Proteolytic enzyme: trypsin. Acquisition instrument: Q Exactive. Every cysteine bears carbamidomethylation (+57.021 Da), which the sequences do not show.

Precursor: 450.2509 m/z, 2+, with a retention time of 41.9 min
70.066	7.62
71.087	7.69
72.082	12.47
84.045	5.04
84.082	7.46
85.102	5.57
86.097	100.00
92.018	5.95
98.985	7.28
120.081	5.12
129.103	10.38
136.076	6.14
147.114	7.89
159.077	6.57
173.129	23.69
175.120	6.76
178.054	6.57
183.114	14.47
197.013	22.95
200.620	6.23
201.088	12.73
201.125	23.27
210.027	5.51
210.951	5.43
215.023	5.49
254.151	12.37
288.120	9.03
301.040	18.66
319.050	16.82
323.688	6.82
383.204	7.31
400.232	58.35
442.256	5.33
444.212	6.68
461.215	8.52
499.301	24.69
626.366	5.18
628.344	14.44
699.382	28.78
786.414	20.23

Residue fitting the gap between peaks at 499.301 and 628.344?
The match is glutamate (E): gap 129.043, residue mass 129.043.

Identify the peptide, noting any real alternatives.
LSAEVPAGR (99%)

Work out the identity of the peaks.
  175.120 y1
  400.232 y4
  200.620 y4++
  499.301 y5
  628.344 y6
  699.382 y7
  786.414 y8
  201.125 b2
  383.204 y4-NH3
  183.114 b2-H2O
  254.151 b3-H2O
  173.129 a2
  159.077 int. SA
  201.088 int. AE
  288.120 int. SAE
  70.066 immonium P
  72.082 immonium V
  84.045 immonium E-H2O
  86.097 immonium L/I

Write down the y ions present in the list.
y1, y4, y5, y6, y7 and y8.

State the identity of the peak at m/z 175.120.
The ion y1 accounts for m/z 175.120: the last residue (R), charge 1+.

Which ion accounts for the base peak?
At m/z 86.097: immonium L/I, corresponding to the immonium ion of leucine or isoleucine.